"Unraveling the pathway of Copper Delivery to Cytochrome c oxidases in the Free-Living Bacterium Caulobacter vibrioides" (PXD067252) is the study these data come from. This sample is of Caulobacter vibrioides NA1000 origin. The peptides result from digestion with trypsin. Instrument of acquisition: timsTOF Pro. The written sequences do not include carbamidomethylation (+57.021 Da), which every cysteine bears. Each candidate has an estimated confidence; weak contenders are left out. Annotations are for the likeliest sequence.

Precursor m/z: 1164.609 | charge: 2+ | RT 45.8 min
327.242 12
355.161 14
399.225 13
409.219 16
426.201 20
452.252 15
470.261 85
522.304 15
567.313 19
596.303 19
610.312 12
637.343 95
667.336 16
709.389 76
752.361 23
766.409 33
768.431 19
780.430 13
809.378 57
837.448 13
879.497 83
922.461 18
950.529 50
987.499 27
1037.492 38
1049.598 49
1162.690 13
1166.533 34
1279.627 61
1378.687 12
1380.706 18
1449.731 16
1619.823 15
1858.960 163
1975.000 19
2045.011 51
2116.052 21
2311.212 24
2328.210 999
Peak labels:
- 409.219: y(3)
- 522.304: y(4)
- 637.343: y(5)
- 752.361: y(6)
- 809.378: y(7)
- 922.461: y(8)
- 1037.492: y(9)
- 1166.533: y(10)
- 1279.627: y(11)
- 1378.687: y(12)
- 1449.731: y(13)
- 1619.823: y(15)
- 1858.960: y(18)
- 987.499: y(19) 2+
- 2045.011: y(20)
- 2116.052: y(21)
- 470.261: b(5)
- 567.313: b(6)
- 709.389: b(8)
- 766.409: b(9)
- 879.497: b(10)
- 950.529: b(11)
- 1049.598: b(12)
- 1162.690: b(13)
- 452.252: b(5)-H2O
- 2328.210: precursor
- 355.161: AADP internal
Match: VLAADPAAGLAVLEDLGDDLYAR [secure, 99%]
Theoretical neutral mass: 2327.2009 Da
Explained intensity: 91%
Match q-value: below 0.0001
Taxon: Caulobacter vibrioides
Observed mass: 2327.203 Da